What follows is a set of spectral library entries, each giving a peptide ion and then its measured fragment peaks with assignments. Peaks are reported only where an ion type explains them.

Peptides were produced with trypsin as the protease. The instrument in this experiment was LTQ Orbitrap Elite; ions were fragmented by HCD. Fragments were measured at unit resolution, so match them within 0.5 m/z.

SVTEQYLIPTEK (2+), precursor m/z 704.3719
474.3=100% (y4)
159.1=35% (a2)
863.5=19% (y7)
187.1=18% (b2)
456.3=16% (y4-H2O)
587.4=15% (y5)
700.5=13% (y6)
475.3=12% (y4 isotope)
359.2=11% (y3-H2O)
991.6=9% (y8)
1221.7=9% (y10)
487.4=9% (y8-H2O++)
270.2=7% (b3-H2O)
258.1=7% (y2-H2O)
288.2=7% (b3)
864.5=7% (y7 isotope)
276.2=6% (y2)
974.6=6% (y8-NH3)
399.2=6% (b4-H2O)
377.2=5% (y3)
1222.7=5% (y10 isotope)
1120.6=5% (y9)
690.4=5% (b6-H2O)
588.4=5% (y5 isotope)
129.2=4% (y1-H2O)
992.5=4% (y8 isotope)
147.1=4% (y1)
527.3=4% (b5-H2O)
701.5=3% (y6 isotope)
136.1=3% (immonium Y)
803.4=3% (b7-H2O)
708.4=3% (b6)
545.2=3% (b5)
417.2=3% (b4)
975.6=2% (y8-NH3 isotope)
973.5=2% (y8-H2O)
569.4=2% (y5-H2O)
Estimated probability: 99%

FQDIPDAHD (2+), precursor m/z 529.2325
554.2=100% (y5)
782.4=62% (y7)
391.2=61% (b3)
276.1=43% (b2)
342.1=30% (y3)
271.1=28% (y2)
259.1=26% (b2-NH3)
555.3=25% (y5 isotope)
667.4=24% (y6)
783.3=22% (y7 isotope)
893.4=21% (y8-NH3)
649.3=12% (y6-H2O)
374.1=10% (b3-NH3)
110.0=10% (immonium H)
392.1=9% (b3 isotope)
457.0=9% (y4)
894.5=7% (y8-NH3 isotope)
716.3=6% (b6)
Estimated probability: 99%

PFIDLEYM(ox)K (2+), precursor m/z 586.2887
217.1=100% (a2)
245.2=76% (b2)
927.5=63% (y7)
814.4=38% (y6)
1074.6=33% (y8)
928.6=28% (y7 isotope)
699.3=19% (y5)
457.2=18% (y3)
358.2=18% (b3)
1075.6=17% (y8 isotope)
294.2=16% (y2)
473.3=16% (b4)
129.1=15% (y1-H2O)
147.1=14% (y1)
815.5=12% (y6 isotope)
715.5=10% (b6)
120.1=10% (immonium F)
474.2=7% (b4 isotope)
136.1=6% (immonium Y)
700.4=5% (y5 isotope)
Estimated probability: 99%

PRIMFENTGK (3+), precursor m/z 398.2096
120.1=100% (immonium F)
498.3=72% (b4)
254.2=51% (b2)
367.3=46% (b3)
548.3=30% (y5 or y9++)
129.2=29% (y1-H2O)
204.2=28% (y2)
419.3=27% (y4)
305.2=26% (y3)
645.4=25% (b5)
470.3=23% (y8++ or a4)
339.3=22% (a3)
147.1=22% (y1)
530.3=21% (y5-H2O)
499.3=18% (b4 isotope)
695.4=15% (y6)
402.2=15% (y4-NH3)
184.2=10% (b3++)
774.4=10% (b6)
646.4=8% (b5 isotope)
368.3=8% (b3 isotope)
401.3=7% (y4-H2O)
696.4=5% (y6 isotope)
287.2=5% (y3-H2O)
Estimated probability: 99%